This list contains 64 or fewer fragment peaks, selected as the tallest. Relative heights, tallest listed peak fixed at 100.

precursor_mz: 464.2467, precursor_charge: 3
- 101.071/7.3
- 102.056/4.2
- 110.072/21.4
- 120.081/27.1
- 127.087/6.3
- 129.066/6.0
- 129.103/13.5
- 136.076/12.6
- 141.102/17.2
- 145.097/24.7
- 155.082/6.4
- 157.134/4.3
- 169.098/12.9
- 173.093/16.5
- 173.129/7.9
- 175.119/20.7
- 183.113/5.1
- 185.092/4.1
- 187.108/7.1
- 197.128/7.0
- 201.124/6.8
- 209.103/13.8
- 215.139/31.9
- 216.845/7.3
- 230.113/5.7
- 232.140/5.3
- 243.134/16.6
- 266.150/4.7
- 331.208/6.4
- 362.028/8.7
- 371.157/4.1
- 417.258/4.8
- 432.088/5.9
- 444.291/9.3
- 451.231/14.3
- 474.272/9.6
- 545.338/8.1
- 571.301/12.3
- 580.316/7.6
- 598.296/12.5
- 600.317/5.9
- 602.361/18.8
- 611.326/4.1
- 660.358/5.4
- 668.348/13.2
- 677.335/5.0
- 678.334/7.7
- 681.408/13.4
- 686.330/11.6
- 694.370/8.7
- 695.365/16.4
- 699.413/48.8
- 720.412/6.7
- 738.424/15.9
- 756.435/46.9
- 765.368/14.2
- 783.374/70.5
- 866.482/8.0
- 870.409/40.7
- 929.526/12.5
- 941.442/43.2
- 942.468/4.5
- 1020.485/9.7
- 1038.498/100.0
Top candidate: HAIEFVNYNKR (confident)
Monoisotopic mass: 1389.7153 Da; Mass error: +2.1 ppm; Cleavages seen: 7 of 10; Source protein: 1-phosphatidylinositol 4,5-bisphosphate phosphodiesterase beta-4 (PLCB4, Q15147); Precursor neutral mass: 1389.718 Da
Peaks accounted for:
m/z 102.056: immonium E
m/z 110.072: immonium H
m/z 120.081: immonium F
m/z 136.076: immonium Y
m/z 175.119: y1
m/z 209.103: b2
m/z 417.258: y3
m/z 451.231: b4
m/z 580.316: y4
m/z 598.296: b5
m/z 677.335: y5-NH3
m/z 694.370: y5
Probably mixed in: TAGPGTLVGR [z=2] - b2 173.093, b3 230.113, y2 232.140, y3 331.208, y4 444.291, y5 545.338, y6 602.361, y7 699.413, y8 756.435

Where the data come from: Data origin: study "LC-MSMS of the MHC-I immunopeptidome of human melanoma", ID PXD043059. Species sampled: Homo sapiens. Recorded for this sample: extract: MHC class I immunoprecipitated peptides. No enzymatic digestion preceded the measurement of these peptides. Note that the instrument was orbitrap.